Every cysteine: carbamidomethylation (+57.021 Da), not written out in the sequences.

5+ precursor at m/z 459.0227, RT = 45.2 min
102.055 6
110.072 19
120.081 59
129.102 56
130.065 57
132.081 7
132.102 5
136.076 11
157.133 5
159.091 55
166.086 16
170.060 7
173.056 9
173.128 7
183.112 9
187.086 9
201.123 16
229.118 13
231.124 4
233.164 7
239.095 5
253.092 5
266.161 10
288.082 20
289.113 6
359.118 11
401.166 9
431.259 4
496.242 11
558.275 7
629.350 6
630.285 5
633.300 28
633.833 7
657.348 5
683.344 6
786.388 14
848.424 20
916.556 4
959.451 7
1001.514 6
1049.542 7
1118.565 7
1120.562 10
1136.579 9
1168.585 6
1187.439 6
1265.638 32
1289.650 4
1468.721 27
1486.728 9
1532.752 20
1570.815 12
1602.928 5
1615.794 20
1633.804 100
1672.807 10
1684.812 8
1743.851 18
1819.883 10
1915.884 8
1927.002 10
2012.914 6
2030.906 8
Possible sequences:
1. LDGDAWTNRWVESKHKSDF	0.99
Formula: C102H147N29O32; Theoretical neutral mass: 2290.0767 Da; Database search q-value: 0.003; Source protein: Calreticulin (Calr, P14211); Species: Mus musculus; Residues the ladder does not order: L1-D2, G3-D4, N8-E12, S13-K14, K16-D18
Marked peaks: y1 = 166.09 | y4 = 496.24 | y5 = 633.30 | y7 = 848.42 | y12 = 1532.75 | y13 = 1633.80 | y14 = 1819.88 | b2 = 229.12 | b4 = 401.17 | y8-H2O = 959.45 | y13-H2O = 1615.79 | a2 = 201.12 | internal DG = 173.06 | internal KH = 266.16 | internal DGD = 288.08 | internal DGDA = 359.12 | internal WTNR = 558.28 | immonium E = 102.06 | immonium H = 110.07 | immonium F = 120.08 | immonium W = 159.09

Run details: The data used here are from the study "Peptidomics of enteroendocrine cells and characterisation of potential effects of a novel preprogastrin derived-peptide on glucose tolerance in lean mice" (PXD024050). The biological material was derived from Mus musculus. The samples were not digested with a protease. The instrument in this experiment was Q Exactive.